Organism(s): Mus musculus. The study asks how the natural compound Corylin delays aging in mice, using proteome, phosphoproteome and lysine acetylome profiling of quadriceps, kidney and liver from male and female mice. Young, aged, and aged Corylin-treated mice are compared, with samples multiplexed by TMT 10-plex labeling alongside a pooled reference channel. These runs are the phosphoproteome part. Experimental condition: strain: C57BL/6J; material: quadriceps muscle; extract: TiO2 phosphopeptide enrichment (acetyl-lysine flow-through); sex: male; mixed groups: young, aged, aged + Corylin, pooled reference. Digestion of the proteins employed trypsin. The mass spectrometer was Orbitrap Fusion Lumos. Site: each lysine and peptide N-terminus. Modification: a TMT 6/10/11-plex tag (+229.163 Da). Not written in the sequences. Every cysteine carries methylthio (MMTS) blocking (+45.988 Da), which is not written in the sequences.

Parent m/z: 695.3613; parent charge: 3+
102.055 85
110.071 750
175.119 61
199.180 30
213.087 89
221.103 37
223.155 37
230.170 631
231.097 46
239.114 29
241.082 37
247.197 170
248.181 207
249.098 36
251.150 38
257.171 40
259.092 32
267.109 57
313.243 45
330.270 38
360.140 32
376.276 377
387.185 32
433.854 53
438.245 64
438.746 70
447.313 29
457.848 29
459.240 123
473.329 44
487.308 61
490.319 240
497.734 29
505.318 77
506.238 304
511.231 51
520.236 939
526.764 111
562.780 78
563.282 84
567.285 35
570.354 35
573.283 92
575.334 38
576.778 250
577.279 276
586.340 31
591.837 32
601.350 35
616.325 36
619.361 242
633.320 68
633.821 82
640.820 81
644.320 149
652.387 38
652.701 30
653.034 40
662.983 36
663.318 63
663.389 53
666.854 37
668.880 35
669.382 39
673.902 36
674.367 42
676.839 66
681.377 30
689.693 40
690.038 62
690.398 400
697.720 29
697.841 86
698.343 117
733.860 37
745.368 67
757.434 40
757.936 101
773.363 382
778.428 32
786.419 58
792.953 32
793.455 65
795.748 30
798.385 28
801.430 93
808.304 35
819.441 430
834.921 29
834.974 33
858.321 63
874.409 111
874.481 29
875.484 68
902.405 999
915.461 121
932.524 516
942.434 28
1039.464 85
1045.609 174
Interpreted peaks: 376.276 y1 +K | 490.319 y2 +N | 619.361 y3 +E | 690.398 y4 +A | 819.441 y5 +E | 932.524 y6 +L | 1045.609 y7 +L | 591.837 y8 2+ +H | 459.240 b2 +ND | 573.283 b3 +N | 644.320 b4 +A | 773.363 b5 +E | 902.405 b6 +E | 1039.464 b7 +H | 520.236 b7 2+ | 576.778 b8 2+ +L | 633.320 b9 2+ +L | 697.841 b10 2+ +E | 601.350 y3-H2O | 801.430 y5-H2O | 511.231 b7-H2O 2+ | 616.325 a4 | 745.368 a5 | 874.409 a6 | 223.155 int(HL-CO) | 231.097 int(EE-CO) | 239.114 int(EH-CO) | 241.082 int(EE-H2O) | 249.098 int(EH-H2O) | 251.150 int(HL) | 259.092 int(EE) | 267.109 int(EH) | 102.055 imm. E | 110.071 imm. H | 230.170 tag ion | 577.279 b8 2+ isotope | 633.821 b9 2+ isotope | 698.343 b10 2+ isotope
Assignment: NDNAEEHLLEAENK
Est. probability: 99%
Formula: C82[13C]8H144N22[15N]2O32
Calculated mass: 2083.0588 Da
Intensity explained: 70%
Backbone bonds with an ion: 12 of 13
Protein: B-cell receptor-associated protein 29 (Bcap29, Q61334)
Protein's organism: Mus musculus
Neutral mass: 2083.062 Da
Residues the ladder does not order: N1-D2